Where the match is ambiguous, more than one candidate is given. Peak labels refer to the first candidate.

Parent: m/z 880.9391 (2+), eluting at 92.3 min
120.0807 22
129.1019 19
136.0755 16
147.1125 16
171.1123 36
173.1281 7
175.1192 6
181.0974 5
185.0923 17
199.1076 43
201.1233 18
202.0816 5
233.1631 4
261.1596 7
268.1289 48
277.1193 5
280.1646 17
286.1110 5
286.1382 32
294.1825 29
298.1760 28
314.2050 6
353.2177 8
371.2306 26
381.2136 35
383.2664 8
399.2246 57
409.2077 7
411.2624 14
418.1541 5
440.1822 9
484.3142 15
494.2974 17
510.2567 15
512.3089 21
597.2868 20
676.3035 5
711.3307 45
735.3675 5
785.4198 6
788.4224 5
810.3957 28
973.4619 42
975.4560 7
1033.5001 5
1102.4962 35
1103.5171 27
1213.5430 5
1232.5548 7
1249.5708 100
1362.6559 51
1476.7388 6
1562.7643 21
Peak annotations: {"120.0807": "immonium F", "129.1019": "y(1)-18", "136.0755": "immonium Y", "147.1125": "y(1)", "171.1123": "a(2)", "173.1281": "int SL-28", "181.0974": "b(2)-18", "185.0923": "int PS", "199.1076": "b(2)", "201.1233": "int SL", "202.0816": "int NS", "233.1631": "int IF-28", "261.1596": "int IF", "268.1289": "b(3)-18", "277.1193": "int FE", "280.1646": "int PSL-18", "286.1382": "b(3)", "294.1825": "y(2)", "298.1760": "int PSL", "314.2050": "int SLI", "371.2306": "a(4)", "381.2136": "b(4)-18", "399.2246": "b(4)", "409.2077": "y(3)", "411.2624": "int PSLI", "418.1541": "int NSTD", "440.1822": "int FEY", "484.3142": "a(5)", "494.2974": "b(5)-18", "510.2567": "y(4)", "512.3089": "b(5)", "597.2868": "y(5)", "711.3307": "y(6)", "788.4224": "b(7)", "810.3957": "y(7)", "973.4619": "y(8)", "1102.4962": "y(9)", "1232.5548": "y(10)-17", "1249.5708": "y(10)", "1362.6559": "y(11)", "1562.7643": "y(13)"}
Peptide call: TPSLIFEYVNSTDFK - 0.99
Molecular formula: C82H121N17O26
Matched intensity: 91%
Backbone bonds with an ion: 13 of 14
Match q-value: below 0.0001
Residues the ladder does not order: T1-P2

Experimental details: Organism(s): Solanum lycopersicum. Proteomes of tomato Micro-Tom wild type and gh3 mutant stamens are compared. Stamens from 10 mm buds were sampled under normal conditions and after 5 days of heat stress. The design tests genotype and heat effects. Experimental condition: strain: Micro-Tom; material: stamens from 10 mm floral buds. The sample was digested using trypsin. Which instrument? Q Exactive.